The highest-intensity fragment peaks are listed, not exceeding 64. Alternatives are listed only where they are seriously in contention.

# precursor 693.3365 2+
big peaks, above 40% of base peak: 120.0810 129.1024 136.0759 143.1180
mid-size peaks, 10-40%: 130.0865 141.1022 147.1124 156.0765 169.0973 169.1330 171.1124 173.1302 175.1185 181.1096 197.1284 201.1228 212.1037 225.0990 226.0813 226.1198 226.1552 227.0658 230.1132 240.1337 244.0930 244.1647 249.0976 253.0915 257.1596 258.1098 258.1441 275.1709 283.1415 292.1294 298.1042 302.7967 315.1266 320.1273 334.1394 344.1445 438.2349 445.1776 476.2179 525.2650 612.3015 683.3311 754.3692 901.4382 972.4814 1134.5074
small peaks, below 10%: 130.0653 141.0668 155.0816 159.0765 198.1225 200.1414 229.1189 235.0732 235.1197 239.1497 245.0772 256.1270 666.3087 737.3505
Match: AVQDAFAASSYQK (confidence 0.99)
PTMs: none | Bond coverage: 10 of 12 | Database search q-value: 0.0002 | Stretches of unproven order: A1-V2, Q3-D4
Marked peaks: immonium F at 120.0810; y1-H2O at 129.1024; y1-NH3 at 130.0865; immonium Y at 136.0759; a2 at 143.1180; y1 at 147.1124; b2 at 171.1124; int AAS-H2O at 212.1037; int AAS at 230.1132; y2-H2O at 257.1596; y2-NH3 at 258.1441; y2 at 275.1709; int QDA at 315.1266; int DAF at 334.1394; y3 at 438.2349; y4 at 525.2650; y5 at 612.3015; y6-NH3 at 666.3087; y6 at 683.3311; y7-NH3 at 737.3505; y7 at 754.3692; y8 at 901.4382; y9 at 972.4814

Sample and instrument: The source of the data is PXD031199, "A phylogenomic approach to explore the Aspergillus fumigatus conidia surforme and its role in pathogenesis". The sample: material: conidial surface peptides (trypsin shaving); medium: potato dextrose agar. The protein sample was treated with trypsin for digestion. MS instrument: Q Exactive HF.